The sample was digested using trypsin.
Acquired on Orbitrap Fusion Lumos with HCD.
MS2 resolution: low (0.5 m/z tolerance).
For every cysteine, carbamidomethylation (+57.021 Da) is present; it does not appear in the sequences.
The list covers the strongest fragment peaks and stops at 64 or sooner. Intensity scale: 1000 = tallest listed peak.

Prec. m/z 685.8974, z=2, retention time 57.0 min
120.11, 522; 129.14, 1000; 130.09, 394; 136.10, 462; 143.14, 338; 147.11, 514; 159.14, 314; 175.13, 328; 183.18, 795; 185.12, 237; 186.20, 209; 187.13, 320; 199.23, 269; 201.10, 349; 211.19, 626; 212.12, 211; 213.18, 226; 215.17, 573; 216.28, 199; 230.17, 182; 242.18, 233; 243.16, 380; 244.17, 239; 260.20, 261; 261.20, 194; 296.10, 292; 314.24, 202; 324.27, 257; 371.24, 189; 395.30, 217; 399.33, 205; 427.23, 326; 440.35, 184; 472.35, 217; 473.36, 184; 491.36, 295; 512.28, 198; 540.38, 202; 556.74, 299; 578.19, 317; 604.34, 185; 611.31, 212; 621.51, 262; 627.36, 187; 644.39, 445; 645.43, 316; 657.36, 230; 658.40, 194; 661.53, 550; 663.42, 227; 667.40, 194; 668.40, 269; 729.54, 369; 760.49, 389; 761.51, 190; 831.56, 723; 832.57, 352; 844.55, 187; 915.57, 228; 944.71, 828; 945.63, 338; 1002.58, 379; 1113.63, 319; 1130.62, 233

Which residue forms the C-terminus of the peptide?
Lysine, i.e. K.

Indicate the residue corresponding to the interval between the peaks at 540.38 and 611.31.
Observed 70.93, residue mass 71.04, matched to alanine (A).

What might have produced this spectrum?
DTPIIAVGIGSSIK (confident, 99%)

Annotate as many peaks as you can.
129.14,y1-H2O
147.11,y1
199.23,b2-H2O
242.18,y2-H2O
260.20,y2
296.10,b3-H2O
314.24,b3
399.33,a4
427.23,b4
491.36,y5
512.28,a5
540.38,b5
578.19,y12 2+
604.34,y6
611.31,b6
661.53,y7
760.49,y8
761.51,y8 isotope
831.56,y9
832.57,y9 isotope
944.71,y10
945.63,y10 isotope

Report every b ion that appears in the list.
b3, b4, b5 and b6.

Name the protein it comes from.
VWFA domain-containing protein (A0A913XSJ3), residues 256 to 269.

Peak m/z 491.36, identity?
m/z: 491.36 | Ion: y5 | Description: the last 5 residues (GSSIK), charge 1+

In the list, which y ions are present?
y1, y2, y5, y6, y7, y8, y9, y10 and y12.